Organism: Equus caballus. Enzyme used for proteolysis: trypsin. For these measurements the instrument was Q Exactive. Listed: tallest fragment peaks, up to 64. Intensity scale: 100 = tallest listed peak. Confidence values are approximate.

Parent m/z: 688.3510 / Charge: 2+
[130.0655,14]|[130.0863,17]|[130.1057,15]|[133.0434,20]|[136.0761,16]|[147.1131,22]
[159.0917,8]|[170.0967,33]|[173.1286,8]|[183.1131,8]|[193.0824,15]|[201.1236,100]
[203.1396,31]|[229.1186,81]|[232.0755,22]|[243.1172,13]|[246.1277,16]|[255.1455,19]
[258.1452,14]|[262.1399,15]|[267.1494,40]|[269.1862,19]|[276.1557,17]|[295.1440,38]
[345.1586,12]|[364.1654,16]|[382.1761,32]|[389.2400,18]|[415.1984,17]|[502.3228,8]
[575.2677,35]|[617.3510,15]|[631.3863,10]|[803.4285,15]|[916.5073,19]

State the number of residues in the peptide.
Length: 11 residues.

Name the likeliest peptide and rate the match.
VEAC(+57.02)LWDLLEK
Estimated confidence: almost certain, 99%

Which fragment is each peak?
130.09 y1-NH3 | 133.04 imm C(cam) | 147.11 y1 | 159.09 imm W | 201.12 a2 | 229.12 b2 | 232.08 internal AC(+57.02) | 258.15 y2-H2O | 276.16 y2 | 345.16 internal AC(+57.02)L | 389.24 y3 | 415.20 internal LWD | 502.32 y4 | 617.35 y5 | 803.43 y6 | 916.51 y7